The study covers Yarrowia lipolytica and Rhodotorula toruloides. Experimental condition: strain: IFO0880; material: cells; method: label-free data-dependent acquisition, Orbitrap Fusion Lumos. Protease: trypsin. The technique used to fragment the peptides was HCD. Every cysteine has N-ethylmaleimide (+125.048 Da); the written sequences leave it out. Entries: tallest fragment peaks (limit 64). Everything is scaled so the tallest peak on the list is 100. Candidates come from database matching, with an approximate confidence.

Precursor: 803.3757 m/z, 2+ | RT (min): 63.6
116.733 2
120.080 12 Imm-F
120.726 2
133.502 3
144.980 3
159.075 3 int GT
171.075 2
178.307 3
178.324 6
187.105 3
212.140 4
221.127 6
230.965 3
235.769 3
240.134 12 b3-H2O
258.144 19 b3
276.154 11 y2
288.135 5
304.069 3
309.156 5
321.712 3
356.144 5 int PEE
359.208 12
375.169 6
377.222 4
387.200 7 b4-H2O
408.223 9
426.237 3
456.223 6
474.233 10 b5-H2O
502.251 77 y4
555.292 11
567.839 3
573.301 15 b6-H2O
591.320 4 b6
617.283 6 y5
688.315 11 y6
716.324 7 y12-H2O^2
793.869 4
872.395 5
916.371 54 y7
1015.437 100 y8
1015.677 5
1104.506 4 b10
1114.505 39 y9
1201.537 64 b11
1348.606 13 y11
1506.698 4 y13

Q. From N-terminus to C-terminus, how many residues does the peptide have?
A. The peptide has 14 residues.

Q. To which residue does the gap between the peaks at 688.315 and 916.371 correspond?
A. Difference 228.056, in line with cysteine (C) with N-ethylmaleimide (residue mass 228.057).

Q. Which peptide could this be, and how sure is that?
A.
* VGTFSVVCADPEEK, probability 0.99